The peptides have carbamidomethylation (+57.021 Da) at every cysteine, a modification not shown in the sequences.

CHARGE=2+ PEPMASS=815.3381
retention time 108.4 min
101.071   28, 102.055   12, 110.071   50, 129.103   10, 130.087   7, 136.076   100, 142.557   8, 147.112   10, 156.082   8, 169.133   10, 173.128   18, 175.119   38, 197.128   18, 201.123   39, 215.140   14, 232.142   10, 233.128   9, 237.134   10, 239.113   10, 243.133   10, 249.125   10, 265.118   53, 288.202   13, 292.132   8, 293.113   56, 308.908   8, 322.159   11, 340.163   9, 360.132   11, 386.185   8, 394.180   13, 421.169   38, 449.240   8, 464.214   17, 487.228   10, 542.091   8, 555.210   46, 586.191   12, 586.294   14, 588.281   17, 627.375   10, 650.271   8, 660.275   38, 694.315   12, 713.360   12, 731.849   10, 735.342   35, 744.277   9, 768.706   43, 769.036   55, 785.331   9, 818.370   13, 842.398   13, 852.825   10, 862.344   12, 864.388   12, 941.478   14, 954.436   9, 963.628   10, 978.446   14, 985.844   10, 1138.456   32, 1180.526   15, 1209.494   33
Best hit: YEQACNEFTTHVM (prob. 99%)
Calculated monoisotopic mass: 1628.6599 Da; Bonds covered: 10 of 12; Neutral mass: 1628.662 Da; Residues whose order the peaks leave open: Y1-E2, V12-M13
Peak annotations: 101.071 -> immonium Q; 102.055 -> immonium E; 110.071 -> immonium H; 136.076 -> immonium Y; 237.134 -> int HV; 239.113 -> int TH; 249.125 -> y2; 265.118 -> a2; 293.113 -> b2; 340.163 -> int TTH; 360.132 -> int QAC; 386.185 -> y3; 421.169 -> b3; 487.228 -> y4; 588.281 -> y5; 660.275 -> y11-H2O^2+; 735.342 -> y6; 864.388 -> y7; 978.446 -> y8; 1138.456 -> y9; 1209.494 -> y10

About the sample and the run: Material from Homo sapiens was analysed. Recorded for this sample: material: colorectal tissue, microdissected cells (FFPE); clinical group: cancer. Tandem mass spectra were obtained by HCD.